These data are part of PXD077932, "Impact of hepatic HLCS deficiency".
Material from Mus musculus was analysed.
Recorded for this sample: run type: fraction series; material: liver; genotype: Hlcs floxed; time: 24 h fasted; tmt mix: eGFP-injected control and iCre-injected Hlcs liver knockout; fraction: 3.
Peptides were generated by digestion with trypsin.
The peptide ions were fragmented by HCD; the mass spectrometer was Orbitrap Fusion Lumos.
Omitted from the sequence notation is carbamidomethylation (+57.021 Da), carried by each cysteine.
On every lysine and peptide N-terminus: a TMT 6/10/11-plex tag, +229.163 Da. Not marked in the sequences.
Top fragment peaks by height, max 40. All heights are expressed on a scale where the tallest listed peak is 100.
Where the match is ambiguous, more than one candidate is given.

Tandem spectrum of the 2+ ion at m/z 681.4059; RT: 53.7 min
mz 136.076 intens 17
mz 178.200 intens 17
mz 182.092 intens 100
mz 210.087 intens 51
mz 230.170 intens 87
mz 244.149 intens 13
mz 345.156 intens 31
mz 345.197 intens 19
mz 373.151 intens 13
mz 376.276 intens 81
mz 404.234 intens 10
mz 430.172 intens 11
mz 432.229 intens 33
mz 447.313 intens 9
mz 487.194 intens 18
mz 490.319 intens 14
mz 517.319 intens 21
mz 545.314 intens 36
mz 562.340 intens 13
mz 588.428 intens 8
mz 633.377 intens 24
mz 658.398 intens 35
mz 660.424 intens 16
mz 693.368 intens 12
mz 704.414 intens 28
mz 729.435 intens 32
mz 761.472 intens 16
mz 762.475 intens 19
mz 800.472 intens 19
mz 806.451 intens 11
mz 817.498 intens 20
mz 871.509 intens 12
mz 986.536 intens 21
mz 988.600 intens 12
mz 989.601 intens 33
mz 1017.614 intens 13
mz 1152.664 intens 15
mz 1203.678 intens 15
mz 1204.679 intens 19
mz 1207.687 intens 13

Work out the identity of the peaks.
230.170 cleaved tag, 345.197 b1, 376.276 y1, 404.234 a2, 432.229 b2, 517.319 a3, 545.314 b3, 562.340 y3, 633.377 y4, 658.398 b4, 704.414 y5, 729.435 b5, 800.472 b6, 817.498 y6, 871.509 b7, 986.536 b8, 1017.614 y8

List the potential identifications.
DSILAAADK (confidence 99%)

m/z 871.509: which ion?
m/z 871.509, ion b7, the first 7 residues (DSILAAA), charge 1+.

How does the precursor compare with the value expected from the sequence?
The m/z should be 681.4057 in theory, so the error is +0.3 ppm.

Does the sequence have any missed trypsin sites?
No, none.

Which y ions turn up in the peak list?
y1, y3, y4, y5, y6 and y8.